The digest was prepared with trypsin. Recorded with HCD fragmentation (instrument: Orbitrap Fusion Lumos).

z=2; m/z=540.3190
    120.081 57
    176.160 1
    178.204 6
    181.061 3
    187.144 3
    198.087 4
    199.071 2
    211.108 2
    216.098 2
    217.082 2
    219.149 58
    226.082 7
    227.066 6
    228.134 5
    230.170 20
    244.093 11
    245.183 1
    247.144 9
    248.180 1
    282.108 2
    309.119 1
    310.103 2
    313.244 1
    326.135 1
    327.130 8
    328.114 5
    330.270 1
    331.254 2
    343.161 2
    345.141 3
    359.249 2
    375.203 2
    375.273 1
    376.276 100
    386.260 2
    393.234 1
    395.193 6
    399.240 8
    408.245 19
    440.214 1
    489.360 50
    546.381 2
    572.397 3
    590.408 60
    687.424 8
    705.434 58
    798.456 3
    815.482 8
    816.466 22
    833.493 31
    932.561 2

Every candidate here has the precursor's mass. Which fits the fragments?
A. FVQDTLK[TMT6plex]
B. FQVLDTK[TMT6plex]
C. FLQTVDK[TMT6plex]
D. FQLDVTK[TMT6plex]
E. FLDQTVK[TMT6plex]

Option A. Matches (b and y ions) = 8 for A, 4 for B, 2 for C, 2 for D and 2 for E.

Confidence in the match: secure
What each peak is:
* 120.081 = imm F
* 199.071 = int DT-H2O
* 216.098 = int QD-CO
* 217.082 = int DT
* 219.149 = a2
* 228.134 = int VQ
* 230.170 = cleaved tag
* 244.093 = int QD
* 247.144 = b2
* 327.130 = int QDT-H2O
* 343.161 = int VQD
* 345.141 = int QDT
* 359.249 = y1-NH3
* 375.203 = b3
* 376.276 = y1
* 408.245 = y5-H2O^2+
* 489.360 = y2
* 572.397 = y3-H2O
* 590.408 = y3
* 687.424 = y4-H2O
* 705.434 = y4
* 815.482 = y5-H2O
* 816.466 = y5-NH3
* 833.493 = y5
* 932.561 = y6